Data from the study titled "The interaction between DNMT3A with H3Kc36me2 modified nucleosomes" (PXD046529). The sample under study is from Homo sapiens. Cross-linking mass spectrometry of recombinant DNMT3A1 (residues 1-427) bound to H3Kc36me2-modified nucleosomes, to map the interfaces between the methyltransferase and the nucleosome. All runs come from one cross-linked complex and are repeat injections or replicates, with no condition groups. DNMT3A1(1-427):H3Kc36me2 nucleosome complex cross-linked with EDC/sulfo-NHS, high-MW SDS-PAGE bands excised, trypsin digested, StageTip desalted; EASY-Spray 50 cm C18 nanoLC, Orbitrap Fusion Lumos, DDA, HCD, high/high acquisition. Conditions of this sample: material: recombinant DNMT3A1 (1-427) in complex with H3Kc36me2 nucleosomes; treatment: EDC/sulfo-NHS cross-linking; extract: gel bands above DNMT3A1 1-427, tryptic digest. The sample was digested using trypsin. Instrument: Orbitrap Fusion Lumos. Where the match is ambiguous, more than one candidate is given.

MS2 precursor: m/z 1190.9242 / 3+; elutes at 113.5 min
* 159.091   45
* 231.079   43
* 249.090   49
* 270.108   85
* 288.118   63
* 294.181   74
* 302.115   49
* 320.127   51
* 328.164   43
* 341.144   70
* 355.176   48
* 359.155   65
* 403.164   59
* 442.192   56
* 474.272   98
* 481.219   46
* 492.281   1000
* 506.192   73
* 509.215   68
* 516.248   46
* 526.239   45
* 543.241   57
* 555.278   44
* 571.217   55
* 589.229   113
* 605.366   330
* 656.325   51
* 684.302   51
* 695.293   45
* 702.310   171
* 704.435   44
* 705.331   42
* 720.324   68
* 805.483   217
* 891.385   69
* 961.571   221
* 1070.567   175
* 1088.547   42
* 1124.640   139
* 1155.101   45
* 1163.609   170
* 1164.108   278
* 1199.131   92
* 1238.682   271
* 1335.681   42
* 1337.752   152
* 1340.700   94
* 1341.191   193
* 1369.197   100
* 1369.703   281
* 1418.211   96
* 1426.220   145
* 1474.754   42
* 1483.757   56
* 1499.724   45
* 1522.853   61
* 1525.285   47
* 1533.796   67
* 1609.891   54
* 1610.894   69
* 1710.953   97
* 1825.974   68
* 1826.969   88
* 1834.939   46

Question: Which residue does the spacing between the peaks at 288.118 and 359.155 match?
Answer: The match is alanine (A): gap 71.037, residue mass 71.037.

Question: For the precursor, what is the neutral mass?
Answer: 3569.751 Da, obtained as 3 × (m/z − 1.00728).

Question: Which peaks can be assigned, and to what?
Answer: [(294.18, "y(2)"), (492.28, "y(4)"), (605.37, "y(5)"), (704.44, "y(6)"), (805.48, "y(7)"), (961.57, "y(9)"), (1124.64, "y(10)"), (1238.68, "y(11)"), (1337.75, "y(12)"), (1522.85, "y(13)"), (1609.89, "y(14)"), (1710.95, "y(15)"), (1825.97, "y(16)"), (1070.57, "y(19)²⁺"), (1163.61, "y(20)²⁺"), (1199.13, "y(21)²⁺"), (1340.70, "y(23)²⁺"), (1369.20, "y(24)²⁺"), (1426.22, "y(25)²⁺"), (288.12, "b(3)"), (359.16, "b(4)"), (506.19, "b(5)"), (720.32, "b(7)"), (891.39, "b(9)"), (474.27, "y(4)-H2O"), (1155.10, "y(20)-NH3²⁺"), (270.11, "b(3)-H2O"), (341.14, "b(4)-H2O"), (442.19, "b(5)-CH4SO"), (543.24, "b(6)-CH4SO"), (589.23, "b(6)-H2O"), (656.33, "b(7)-CH4SO"), (702.31, "b(7)-H2O"), (231.08, "internal M(+15.99)T-H2O"), (249.09, "internal M(+15.99)T"), (302.12, "internal TAM(+15.99)-H2O"), (320.13, "internal TAM(+15.99)"), (355.18, "internal PWA"), (159.09, "imm W"), (1164.11, "y(20)²⁺ 13C"), (1341.19, "y(23)²⁺ 13C"), (1369.70, "y(24)²⁺ 13C"), (1610.89, "y(14) 13C"), (1826.97, "y(16) 13C")]

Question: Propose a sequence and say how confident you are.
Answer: GETAM(+15.99)TINGPWAWSNIDTSK(+57.02)VNYGVTVLPTFK
Est. probability: 90%

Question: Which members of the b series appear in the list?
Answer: b3, b4, b5, b7 and b9.

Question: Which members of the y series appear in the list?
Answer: y2, y4, y5, y6, y7, y9, y10, y11, y12, y13, y14, y15, y16, y19, y20, y21, y23, y24 and y25.

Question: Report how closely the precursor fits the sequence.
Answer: By calculation the m/z is 1190.9240, which means an error of +0.2 ppm.

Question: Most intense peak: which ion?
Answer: The peak at m/z 492.281 is assigned to y(4), which represents the last 4 residues (PTFK), charge 1+.